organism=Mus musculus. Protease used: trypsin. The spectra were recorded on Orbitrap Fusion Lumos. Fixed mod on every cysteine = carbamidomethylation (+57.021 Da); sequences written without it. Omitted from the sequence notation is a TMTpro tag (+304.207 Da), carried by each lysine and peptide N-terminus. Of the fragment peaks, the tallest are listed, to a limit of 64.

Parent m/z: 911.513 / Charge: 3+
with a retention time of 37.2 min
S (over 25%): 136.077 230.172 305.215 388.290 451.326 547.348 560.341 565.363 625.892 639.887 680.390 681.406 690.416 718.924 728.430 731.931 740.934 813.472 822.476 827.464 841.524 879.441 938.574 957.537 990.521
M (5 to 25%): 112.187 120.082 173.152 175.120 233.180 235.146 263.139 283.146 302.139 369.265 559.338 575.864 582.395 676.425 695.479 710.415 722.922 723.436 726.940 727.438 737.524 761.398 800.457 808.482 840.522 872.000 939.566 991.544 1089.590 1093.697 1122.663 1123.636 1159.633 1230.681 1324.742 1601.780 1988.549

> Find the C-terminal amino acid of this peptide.
K, lysine.

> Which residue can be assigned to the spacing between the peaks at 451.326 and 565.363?
It works out to 114.037, which fits asparagine (N) (residue mass 114.043).

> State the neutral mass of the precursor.
2731.517 Da. Working: subtract the proton mass 1.00728 from the m/z, then multiply by 3.

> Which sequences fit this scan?
KIQDGQTTYVYFDNK, probability 99%

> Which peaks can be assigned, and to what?
b4²⁺: 547.348
b8-H2O²⁺: 731.931
b8²⁺: 740.934
y2: 565.363
b6²⁺: 639.887
y5: 990.521
b7²⁺: 690.416
y3: 680.390
y4: 827.464
y1: 451.326
tag ion: 305.215
b7-H2O²⁺: 681.406
immonium Y: 136.077
b9-H2O²⁺: 813.472
b9²⁺: 822.476
b1: 737.524
int YV: 263.139
b4: 1093.697
immonium F: 120.082
y6: 1089.590
b1²⁺: 369.265
int YV-CO: 235.146
b5²⁺: 575.864
b10²⁺: 872.000

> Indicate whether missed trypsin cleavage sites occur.
Yes: after K1 (1 in all).